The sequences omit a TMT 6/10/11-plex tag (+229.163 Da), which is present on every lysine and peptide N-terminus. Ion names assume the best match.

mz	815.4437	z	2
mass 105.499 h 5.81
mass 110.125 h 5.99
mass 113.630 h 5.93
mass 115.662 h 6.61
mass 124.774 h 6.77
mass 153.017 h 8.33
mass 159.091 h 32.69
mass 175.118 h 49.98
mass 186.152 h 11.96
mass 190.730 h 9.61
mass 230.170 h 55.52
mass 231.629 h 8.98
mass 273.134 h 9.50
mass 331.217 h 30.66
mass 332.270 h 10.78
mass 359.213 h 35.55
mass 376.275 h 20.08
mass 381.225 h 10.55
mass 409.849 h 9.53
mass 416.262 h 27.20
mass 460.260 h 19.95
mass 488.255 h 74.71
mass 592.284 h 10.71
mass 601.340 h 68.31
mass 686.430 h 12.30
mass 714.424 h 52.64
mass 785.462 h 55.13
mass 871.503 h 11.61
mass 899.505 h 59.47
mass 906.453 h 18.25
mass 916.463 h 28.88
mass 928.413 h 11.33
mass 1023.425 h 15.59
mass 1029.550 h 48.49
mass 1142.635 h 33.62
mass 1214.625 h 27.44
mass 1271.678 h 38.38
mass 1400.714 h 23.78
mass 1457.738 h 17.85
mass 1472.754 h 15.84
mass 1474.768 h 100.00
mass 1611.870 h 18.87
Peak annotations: y1 at 175.12 | y3 at 416.26 | y7 at 916.46 | y8 at 1029.55 | y9 at 1142.64 | y10 at 1271.68 | b1 at 359.21 | b2 at 488.26 | b3 at 601.34 | b4 at 714.42 | b5 at 785.46 | b6 at 899.51 | b8 at 1214.63 | a1 at 331.22 | a2 at 460.26 | a4 at 686.43 | a6 at 871.50 | imm(W) at 159.09 | intact tag at 230.17
Putative peptide: EELIANWEQIR, probability 99%
Modified residues: only the fixed ones; Error: +0.2 ppm; Bonds covered: 8 of 10; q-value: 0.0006

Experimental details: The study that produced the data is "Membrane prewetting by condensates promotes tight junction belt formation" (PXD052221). organism=Canis lupus familiaris. Sample details: strain: MDCK-II. Proteolysis was carried out with trypsin. For these measurements the instrument was Orbitrap Fusion Lumos.